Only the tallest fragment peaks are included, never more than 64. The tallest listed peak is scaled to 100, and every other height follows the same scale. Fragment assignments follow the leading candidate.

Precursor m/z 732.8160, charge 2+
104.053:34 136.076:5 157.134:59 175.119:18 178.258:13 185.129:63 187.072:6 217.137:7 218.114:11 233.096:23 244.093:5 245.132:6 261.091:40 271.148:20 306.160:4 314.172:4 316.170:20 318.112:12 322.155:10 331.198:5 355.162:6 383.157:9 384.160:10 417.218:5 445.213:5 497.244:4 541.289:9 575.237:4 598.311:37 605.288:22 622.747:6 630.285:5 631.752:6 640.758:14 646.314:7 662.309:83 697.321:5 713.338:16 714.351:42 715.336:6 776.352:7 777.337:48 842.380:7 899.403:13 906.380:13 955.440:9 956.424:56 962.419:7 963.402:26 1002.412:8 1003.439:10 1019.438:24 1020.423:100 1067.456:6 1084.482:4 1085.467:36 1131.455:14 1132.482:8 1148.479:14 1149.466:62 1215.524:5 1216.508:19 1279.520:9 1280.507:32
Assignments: 175.119 y1 +R, 322.155 y2 +M(ox), 605.288 y4 +PW, 662.309 y5 +G, 777.337 y6 +N(deam), 906.380 y7 +E, 963.402 y8 +G, 1020.423 y9 +G, 1149.466 y10 +E, 575.237 y10 2+, 1280.507 y11 +M, 640.758 y11 2+, 185.129 b2 +AL, 316.170 b3 +M, 445.213 b4 +E, 541.289 y4-CH4SO, 598.311 y5-CH4SO, 713.338 y6-CH4SO, 842.380 y7-CH4SO, 899.403 y8-CH4SO, 956.424 y9-CH4SO, 1002.412 y9-H2O, 1085.467 y10-CH4SO, 1131.455 y10-H2O, 1216.508 y11-CH4SO, 631.752 y11-H2O 2+, 157.134 a2, 417.218 a4, 187.072 internal-EG, 217.137 internal-LM-CO, 233.096 internal-ME-CO, 244.093 internal-EGG, 245.132 internal-LM, 261.091 internal-ME, 318.112 internal-MEG, 104.053 imm(M)
Matches: {"ALMEGGEN(deam)GPWM(ox)R": "65%", "ALMEGGEN(deam)GP(ox)WMR": "20%", "ALMEGGEN(deam)GPW(ox)MR": "15%"}
Protein match: Acyl-CoA dehydrogenase family member 10 (ACAD10, Q6JQN1)
Neutral mass: 1463.617 Da

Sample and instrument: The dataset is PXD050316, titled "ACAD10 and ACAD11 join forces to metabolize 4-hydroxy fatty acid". The specimen is from Homo sapiens. Experimental condition: material: cell lysate affinity pull-down; extract: anti-HA pull-down. Cleavage enzyme: trypsin. Spectra were recorded on Orbitrap Fusion Lumos using HCD fragmentation.